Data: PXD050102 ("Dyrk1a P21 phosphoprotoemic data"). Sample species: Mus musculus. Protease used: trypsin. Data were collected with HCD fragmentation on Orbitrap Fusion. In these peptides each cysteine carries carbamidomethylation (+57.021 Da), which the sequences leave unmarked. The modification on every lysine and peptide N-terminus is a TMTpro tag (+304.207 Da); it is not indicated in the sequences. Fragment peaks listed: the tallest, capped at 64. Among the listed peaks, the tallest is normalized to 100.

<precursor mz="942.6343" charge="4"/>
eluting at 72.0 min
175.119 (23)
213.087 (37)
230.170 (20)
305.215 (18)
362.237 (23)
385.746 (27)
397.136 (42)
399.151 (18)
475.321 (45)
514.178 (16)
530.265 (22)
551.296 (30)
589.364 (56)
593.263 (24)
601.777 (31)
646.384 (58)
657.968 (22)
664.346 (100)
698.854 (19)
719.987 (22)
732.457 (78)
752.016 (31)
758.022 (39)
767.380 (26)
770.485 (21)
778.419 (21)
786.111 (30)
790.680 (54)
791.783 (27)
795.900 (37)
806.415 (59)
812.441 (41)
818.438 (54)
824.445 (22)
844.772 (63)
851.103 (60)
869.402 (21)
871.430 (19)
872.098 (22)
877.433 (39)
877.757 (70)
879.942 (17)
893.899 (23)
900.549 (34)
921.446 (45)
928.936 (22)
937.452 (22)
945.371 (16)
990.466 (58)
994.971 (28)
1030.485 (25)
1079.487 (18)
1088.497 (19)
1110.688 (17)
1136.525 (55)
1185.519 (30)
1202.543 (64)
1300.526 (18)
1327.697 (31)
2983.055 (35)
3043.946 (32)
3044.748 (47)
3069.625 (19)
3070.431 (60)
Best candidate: GLNGCDS(+79.97)PDPDADDS(+79.97)VGHS(+79.97)PESEDKYR, probability 0.98
Calculated mass: 3766.5030 Da
Explained intensity: 37%
Protein match: Myocyte-specific enhancer factor 2C (Mef2c, Q8CFN5)
Species: Mus musculus
Peak annotations: 175.119 (y1), 770.485 (y3), 385.746 (y3++), 551.296 (y6++), 664.346 (y8++), 362.237 (b1), 475.321 (b2), 589.364 (b3), 646.384 (b4), 806.415 (b5), 921.446 (b6), 1300.526 (b9), 698.854 (y9-H3PO4++), 767.380 (y10-H3PO4++), 795.900 (y11-H3PO4++), 928.936 (y13-H3PO4++), 1185.519 (y18-H3PO4++), 990.466 (b7-H3PO4), 1202.543 (b9-H3PO4), 778.419 (a5), 399.151 (int(DPDA)), 514.178 (int(PDADD)), 305.215 (intact tag)